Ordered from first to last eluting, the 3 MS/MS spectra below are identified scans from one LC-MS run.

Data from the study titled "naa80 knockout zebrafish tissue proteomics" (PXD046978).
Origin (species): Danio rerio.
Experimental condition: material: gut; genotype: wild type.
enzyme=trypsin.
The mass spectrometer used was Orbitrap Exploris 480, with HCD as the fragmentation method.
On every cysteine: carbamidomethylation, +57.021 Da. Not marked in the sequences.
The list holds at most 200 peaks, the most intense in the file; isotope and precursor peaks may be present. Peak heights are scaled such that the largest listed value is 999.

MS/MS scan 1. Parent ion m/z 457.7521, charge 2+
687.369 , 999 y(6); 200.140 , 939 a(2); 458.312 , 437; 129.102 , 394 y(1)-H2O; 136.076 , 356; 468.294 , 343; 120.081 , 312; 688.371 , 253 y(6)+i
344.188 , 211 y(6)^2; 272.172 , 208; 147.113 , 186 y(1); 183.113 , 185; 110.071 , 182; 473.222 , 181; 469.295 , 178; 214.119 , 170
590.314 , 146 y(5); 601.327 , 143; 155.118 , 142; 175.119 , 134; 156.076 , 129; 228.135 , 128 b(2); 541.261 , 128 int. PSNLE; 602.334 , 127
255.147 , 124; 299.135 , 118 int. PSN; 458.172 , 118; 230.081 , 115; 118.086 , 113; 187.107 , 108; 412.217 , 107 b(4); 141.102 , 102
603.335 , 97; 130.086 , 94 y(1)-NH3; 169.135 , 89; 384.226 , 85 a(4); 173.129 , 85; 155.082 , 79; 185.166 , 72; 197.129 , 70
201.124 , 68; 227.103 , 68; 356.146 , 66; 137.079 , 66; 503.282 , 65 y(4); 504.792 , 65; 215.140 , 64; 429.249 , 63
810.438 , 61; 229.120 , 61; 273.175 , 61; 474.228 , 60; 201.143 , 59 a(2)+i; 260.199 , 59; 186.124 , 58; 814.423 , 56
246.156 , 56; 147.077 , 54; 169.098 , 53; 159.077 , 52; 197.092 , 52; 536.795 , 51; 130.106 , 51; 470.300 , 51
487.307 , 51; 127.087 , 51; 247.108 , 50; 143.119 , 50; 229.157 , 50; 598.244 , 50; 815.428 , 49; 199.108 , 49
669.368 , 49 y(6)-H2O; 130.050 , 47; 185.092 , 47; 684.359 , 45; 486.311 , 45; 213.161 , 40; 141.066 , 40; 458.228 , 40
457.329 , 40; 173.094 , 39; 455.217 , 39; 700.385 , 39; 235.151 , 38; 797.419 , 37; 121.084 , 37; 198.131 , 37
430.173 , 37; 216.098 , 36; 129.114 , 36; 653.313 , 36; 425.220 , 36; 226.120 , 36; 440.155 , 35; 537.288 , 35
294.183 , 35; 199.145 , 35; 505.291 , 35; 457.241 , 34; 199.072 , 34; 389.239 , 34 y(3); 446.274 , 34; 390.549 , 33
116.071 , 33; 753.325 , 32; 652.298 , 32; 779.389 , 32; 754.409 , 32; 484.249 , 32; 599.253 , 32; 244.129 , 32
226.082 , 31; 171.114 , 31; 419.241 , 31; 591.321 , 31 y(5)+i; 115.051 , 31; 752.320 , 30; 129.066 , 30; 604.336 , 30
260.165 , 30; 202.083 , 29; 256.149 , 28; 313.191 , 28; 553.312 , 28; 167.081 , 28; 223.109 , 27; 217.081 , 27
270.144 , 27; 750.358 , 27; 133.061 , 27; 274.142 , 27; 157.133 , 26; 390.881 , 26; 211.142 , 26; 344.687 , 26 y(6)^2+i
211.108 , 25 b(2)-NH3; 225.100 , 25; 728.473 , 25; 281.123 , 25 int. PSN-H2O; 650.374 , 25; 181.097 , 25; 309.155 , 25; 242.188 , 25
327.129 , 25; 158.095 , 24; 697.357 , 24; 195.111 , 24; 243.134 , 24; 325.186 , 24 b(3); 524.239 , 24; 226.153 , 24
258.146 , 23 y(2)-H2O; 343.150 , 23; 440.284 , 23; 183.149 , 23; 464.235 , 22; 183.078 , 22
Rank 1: NLPSNLEK
Certainty: 98%
Formula: C39H67N11O14
Measured neutral mass: 913.490 Da
Termini: one end was not made by the enzyme

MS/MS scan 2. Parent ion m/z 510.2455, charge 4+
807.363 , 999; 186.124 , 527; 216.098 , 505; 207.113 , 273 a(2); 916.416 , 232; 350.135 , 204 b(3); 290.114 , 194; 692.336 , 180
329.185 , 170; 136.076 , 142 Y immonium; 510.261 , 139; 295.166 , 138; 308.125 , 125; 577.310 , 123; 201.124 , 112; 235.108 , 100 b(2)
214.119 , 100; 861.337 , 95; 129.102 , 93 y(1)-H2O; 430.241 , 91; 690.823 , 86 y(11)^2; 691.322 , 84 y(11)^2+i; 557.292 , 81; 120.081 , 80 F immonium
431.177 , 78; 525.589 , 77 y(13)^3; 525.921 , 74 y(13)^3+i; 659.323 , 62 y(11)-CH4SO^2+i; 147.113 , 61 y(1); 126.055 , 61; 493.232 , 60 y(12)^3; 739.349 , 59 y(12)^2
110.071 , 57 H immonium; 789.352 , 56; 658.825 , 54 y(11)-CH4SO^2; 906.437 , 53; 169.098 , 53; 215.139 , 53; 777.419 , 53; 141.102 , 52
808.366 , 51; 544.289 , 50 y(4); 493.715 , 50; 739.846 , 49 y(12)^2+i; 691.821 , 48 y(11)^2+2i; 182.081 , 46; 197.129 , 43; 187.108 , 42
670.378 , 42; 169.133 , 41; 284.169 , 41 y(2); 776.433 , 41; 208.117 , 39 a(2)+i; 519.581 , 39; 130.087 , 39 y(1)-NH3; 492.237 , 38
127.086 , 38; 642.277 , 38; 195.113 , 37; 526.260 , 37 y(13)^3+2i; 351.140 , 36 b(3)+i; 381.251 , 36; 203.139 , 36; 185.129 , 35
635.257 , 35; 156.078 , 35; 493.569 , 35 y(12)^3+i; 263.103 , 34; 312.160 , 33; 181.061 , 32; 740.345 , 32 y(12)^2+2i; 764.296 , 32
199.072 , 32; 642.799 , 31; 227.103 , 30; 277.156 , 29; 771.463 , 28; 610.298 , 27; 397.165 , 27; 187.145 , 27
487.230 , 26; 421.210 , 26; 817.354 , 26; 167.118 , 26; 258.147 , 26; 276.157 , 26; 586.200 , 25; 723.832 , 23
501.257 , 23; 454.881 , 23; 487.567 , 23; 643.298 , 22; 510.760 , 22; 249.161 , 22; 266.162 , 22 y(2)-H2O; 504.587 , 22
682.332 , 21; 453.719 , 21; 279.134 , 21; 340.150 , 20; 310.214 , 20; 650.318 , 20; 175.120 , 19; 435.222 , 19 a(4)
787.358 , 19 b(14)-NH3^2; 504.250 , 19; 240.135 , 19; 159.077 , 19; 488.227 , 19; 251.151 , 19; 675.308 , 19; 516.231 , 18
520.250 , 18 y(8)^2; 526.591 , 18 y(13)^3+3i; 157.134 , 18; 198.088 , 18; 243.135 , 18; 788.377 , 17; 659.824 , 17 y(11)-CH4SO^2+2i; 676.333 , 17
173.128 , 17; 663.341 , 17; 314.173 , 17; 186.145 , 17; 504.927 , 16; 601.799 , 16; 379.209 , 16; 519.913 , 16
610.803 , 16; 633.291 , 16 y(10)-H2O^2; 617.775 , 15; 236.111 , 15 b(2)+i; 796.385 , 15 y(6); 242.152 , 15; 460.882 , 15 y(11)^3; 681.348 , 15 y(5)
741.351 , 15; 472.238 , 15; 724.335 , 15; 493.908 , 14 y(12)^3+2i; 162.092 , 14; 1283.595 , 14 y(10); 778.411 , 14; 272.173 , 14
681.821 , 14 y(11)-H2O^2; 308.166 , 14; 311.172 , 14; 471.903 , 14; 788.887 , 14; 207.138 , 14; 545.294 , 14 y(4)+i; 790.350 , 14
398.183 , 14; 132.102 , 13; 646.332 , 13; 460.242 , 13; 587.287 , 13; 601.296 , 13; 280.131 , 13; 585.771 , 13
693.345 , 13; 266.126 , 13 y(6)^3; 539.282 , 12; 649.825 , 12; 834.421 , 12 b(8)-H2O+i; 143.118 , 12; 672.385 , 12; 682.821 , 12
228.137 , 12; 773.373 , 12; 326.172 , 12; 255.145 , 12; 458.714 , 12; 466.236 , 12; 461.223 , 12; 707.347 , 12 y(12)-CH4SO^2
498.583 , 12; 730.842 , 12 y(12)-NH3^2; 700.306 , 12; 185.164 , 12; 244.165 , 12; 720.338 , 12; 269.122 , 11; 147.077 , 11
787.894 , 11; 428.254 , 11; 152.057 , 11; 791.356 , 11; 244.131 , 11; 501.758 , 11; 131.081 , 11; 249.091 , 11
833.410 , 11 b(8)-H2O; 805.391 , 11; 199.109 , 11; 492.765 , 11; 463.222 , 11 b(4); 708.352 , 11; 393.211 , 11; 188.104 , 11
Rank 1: SFDIPPPPM[Oxidation]DKDHPYHK as its M+1 isotope
Certainty: 90%
Formula: C93H133N23O27S
Measured neutral mass: 2036.953 Da (M+1 peak)

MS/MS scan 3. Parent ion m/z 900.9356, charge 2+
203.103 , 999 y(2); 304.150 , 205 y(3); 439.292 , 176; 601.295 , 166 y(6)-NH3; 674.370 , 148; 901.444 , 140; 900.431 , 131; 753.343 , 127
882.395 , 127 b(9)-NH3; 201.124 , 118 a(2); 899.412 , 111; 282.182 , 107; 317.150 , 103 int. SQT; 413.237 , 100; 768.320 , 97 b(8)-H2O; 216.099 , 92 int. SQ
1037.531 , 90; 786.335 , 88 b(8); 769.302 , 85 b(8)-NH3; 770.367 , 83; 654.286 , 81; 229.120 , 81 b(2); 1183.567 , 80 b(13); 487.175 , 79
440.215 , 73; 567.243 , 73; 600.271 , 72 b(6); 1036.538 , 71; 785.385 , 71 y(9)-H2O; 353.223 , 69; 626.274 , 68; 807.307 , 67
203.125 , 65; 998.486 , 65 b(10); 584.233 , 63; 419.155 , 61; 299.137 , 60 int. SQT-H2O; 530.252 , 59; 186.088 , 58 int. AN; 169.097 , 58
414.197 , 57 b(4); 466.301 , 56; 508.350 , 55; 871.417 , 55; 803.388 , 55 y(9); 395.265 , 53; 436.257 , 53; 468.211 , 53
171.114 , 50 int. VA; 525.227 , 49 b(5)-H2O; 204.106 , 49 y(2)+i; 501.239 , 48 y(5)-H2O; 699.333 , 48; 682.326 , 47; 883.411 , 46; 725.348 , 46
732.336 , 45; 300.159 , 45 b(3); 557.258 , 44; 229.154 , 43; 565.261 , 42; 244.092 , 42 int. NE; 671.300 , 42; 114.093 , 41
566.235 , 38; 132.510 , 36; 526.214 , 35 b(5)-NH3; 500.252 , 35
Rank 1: EVANEGDALVAGGVSQTPS
Certainty: 99%
Formula: C74H121N21O31
Measured neutral mass: 1799.857 Da
Termini: one end was not made by the enzyme